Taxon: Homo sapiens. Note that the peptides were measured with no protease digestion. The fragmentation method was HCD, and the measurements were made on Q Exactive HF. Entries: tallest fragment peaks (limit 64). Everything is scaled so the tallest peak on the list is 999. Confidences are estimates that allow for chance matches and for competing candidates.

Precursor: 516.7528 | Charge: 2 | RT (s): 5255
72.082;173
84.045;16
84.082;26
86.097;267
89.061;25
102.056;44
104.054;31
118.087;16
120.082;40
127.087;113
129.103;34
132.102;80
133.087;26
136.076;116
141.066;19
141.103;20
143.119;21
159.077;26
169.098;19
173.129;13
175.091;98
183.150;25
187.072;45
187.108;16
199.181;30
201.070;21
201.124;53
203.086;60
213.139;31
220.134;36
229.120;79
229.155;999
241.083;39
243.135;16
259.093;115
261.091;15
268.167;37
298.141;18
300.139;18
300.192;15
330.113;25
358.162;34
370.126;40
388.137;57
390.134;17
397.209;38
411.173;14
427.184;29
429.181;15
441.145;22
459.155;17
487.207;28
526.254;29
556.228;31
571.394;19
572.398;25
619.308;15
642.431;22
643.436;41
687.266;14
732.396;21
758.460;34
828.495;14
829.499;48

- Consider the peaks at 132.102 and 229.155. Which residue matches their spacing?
  Between the peaks lies a gap of 97.053, matching proline (P), for which the residue mass is 97.053.

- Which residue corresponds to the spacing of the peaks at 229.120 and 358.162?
  For a gap of 129.042, the match is glutamate (E), with residue mass 129.043.

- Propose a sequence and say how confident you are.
  VEEEMSVPL
Estimated confidence: strong, 95%

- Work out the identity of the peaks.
  229.155,y2
86.097,imm. L/I
72.082,imm. V
259.093,internal EE
132.102,y1
229.120,b2
388.137,internal EEE
201.124,a2
102.056,imm. E
370.126,internal EEE-H2O
241.083,internal EE-H2O
358.162,b3
104.054,imm. M
487.207,b4
169.098,internal SV-H2O
390.134,internal EEM
84.045,imm. E-H2O
187.108,internal SV
261.091,internal EM
687.266,b6-H2O

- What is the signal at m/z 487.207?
  The peak at m/z 487.207 is b4: the first 4 residues (VEEE), charge 1+.

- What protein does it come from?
  NADH dehydrogenase [ubiquinone] flavoprotein 1, mitochondrial (NDUFV1, P49821), residues 288 to 296.